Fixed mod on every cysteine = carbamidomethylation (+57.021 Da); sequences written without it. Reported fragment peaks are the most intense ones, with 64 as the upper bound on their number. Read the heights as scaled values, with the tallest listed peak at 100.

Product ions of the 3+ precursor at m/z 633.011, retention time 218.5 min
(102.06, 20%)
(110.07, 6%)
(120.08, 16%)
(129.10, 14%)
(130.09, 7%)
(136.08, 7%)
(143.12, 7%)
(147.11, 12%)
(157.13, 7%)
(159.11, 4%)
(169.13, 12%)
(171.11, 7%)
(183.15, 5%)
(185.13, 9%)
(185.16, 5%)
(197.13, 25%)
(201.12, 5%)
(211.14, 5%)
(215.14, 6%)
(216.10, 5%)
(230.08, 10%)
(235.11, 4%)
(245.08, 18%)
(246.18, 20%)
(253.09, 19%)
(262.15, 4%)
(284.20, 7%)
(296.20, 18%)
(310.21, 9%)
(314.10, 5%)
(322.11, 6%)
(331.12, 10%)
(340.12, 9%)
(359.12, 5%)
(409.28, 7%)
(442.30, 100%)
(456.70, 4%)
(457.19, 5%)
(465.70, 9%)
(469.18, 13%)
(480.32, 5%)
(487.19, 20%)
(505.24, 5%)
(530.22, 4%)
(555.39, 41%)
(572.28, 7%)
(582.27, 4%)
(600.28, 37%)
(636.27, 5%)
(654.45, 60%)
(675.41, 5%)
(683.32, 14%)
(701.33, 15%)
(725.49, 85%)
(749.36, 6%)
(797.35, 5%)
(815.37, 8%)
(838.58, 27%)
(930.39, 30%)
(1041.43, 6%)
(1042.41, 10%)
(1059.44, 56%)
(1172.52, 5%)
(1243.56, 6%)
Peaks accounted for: 147.11: y1 +K, 246.18: y2 +V, 442.30: y4 +PV, 555.39: y5 +L, 654.45: y6 +V, 725.49: y7 +A, 838.58: y8 +L, 253.09: b2 +DH, 340.12: b3 +S, 487.19: b4 +F, 600.28: b5 +L, 701.33: b6 +T, 815.37: b7 +N, 930.39: b8 +D, 465.70: b8++, 1059.44: b9 +E, 530.22: b9++, 1172.52: b10 +L, 1243.56: b11 +A, 129.10: y1-H2O, 130.09: y1-NH3, 322.11: b3-H2O, 469.18: b4-H2O, 582.27: b5-H2O, 683.32: b6-H2O, 797.35: b7-H2O, 456.70: b8-H2O++, 1041.43: b9-H2O, 1042.41: b9-NH3, 572.28: a5, 143.12: AV-CO internal, 157.13: LA-CO internal, 169.13: PV-CO internal, 171.11: AV internal, 183.15: LP-CO internal, 185.13: LA internal, 197.13: PV internal, 211.14: LP internal, 215.14: LT internal, 216.10: TN internal, 230.08: ND internal, 235.11: SF internal, 245.08: DE internal, 284.20: LAV internal, 296.20: PVV internal, 310.21: VLP internal, 331.12: TND internal, 359.12: NDE internal, 409.28: VLPV internal, 102.06: Imm-E, 110.07: Imm-H, 120.08: Imm-F
Best match: DHSFLTNDELAVLPVVK
Est. probability: 99%
PTMs: none; Calculated mass: 1895.9993 Da; Cleavages seen: 14 of 16; Taxon: Homo sapiens; Neutral mass: 1896.011 Da; Order taken from the database: D1-H2, P14-V15

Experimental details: Organism(s): Homo sapiens. Sample conditions: material: cell line; strain: KURAMOCHI. The protease here was trypsin. Note that fragmentation was by HCD.